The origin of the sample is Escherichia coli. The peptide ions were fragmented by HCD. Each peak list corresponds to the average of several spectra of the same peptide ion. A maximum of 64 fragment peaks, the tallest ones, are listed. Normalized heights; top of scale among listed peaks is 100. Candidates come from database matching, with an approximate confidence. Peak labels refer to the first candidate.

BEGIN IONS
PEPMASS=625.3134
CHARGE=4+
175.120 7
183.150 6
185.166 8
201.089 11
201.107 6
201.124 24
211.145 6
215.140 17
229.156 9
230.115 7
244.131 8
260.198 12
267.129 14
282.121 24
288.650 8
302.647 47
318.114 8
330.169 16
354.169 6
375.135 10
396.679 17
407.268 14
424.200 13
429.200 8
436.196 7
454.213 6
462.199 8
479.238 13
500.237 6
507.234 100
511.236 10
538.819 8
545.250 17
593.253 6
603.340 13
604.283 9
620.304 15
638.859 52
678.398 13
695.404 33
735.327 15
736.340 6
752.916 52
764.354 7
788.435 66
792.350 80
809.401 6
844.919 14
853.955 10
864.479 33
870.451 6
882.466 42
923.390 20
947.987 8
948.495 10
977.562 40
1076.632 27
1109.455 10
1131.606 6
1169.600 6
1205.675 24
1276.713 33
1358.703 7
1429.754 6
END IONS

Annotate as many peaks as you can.
mz,ion
260.198,y2
407.268,y3
678.398,y5
864.479,y6
977.562,y7
1076.632,y8
538.819,y8++
1205.675,y9
603.340,y9++
1276.713,y10
638.859,y10++
695.404,y11++
752.916,y12++
788.435,y13++
853.955,y14++
882.466,y15++
947.987,y16++
282.121,b3
436.196,b5
507.234,b6
604.283,b7
302.647,b7++
735.327,b8
792.350,b9
396.679,b9++
923.390,b10
462.199,b10++
1109.455,b12
479.238,a6
764.354,a9
201.089,AE internal
318.114,MAD internal
375.135,GMAD internal
429.200,DIAE internal
454.213,PGAPM internal
511.236,PGAPMG internal
736.340,b8 M+1
948.495,y16++ M+1

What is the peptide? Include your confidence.
SGHPGAPMGMADIAEVLWRDFLK
ID confidence: 0.99
Other candidates: none close

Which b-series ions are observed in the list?
b3, b5, b6, b7, b8, b9, b10 and b12.

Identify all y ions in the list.
y2, y3, y5, y6, y7, y8, y9, y10, y11, y12, y13, y14, y15 and y16.

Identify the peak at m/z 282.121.
The signal at m/z 282.121 corresponds to b3, namely the first 3 residues (SGH), charge 1+.

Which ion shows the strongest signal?
The identity of the m/z 507.234 peak is b6: the first 6 residues (SGHPGA), charge 1+.